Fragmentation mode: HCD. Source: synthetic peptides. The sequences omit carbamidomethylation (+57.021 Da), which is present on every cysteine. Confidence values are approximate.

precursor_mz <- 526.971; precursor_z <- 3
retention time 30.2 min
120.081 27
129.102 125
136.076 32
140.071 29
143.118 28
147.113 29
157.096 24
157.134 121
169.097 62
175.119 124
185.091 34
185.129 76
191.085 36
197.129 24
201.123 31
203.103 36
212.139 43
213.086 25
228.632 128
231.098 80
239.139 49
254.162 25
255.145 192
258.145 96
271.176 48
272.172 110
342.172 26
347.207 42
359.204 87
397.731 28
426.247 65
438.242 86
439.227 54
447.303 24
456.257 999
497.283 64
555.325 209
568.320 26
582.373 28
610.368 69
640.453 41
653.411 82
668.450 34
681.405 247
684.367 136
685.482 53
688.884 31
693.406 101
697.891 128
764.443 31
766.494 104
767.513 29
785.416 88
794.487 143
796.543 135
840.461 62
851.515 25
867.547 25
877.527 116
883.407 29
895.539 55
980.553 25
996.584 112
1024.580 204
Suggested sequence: LAPRTAALTEVPSPR
Est. probability: 99%
Mods: none | Molecular formula: C69H119N21O21 | Theoretical neutral mass: 1577.8889 Da | Neutral mass: 1577.891 Da | Stretches of unproven order: L1-A2, P3-A6
Fragment matches:
120.081 27 (?)
129.102 125 (?)
136.076 32 (?)
140.071 29 (?)
143.118 28 (?)
147.113 29 (?)
157.096 24 (int. PS-28)
157.134 121 (a(2))
169.097 62 (int. AP)
175.119 124 (y(1))
185.091 34 (int. PS)
185.129 76 (b(2))
191.085 36 (?)
197.129 24 (int. VP)
201.123 31 (?)
203.103 36 (int. TE-28)
212.139 43 (?)
213.086 25 (int. TE-18)
228.632 128 (y(4)(2+))
231.098 80 (int. TE)
239.139 49 (?)
254.162 25 (y(2)-18)
255.145 192 (y(2)-17)
258.145 96 (?)
271.176 48 (?)
272.172 110 (y(2))
342.172 26 (?)
347.207 42 (?)
359.204 87 (y(3))
397.731 28 (?)
426.247 65 (int. APRT)
438.242 86 (y(4)-18)
439.227 54 (y(4)-17)
447.303 24 (?)
456.257 999 (y(4))
497.283 64 (int. PRTAA)
555.325 209 (y(5))
568.320 26 (?)
582.373 28 (a(6))
610.368 69 (b(6))
640.453 41 (?)
653.411 82 (a(7))
668.450 34 (?)
681.405 247 (b(7))
684.367 136 (y(6))
685.482 53 (?)
688.884 31 (y(13)-18(2+))
693.406 101 (?)
697.891 128 (y(13)(2+))
764.443 31 (?)
766.494 104 (a(8))
767.513 29 (?)
785.416 88 (y(7))
794.487 143 (b(8))
796.543 135 (?)
840.461 62 (?)
851.515 25 (?)
867.547 25 (a(9))
877.527 116 (b(9)-18)
883.407 29 (?)
895.539 55 (b(9))
980.553 25 (?)
996.584 112 (a(10))
1024.580 204 (b(10))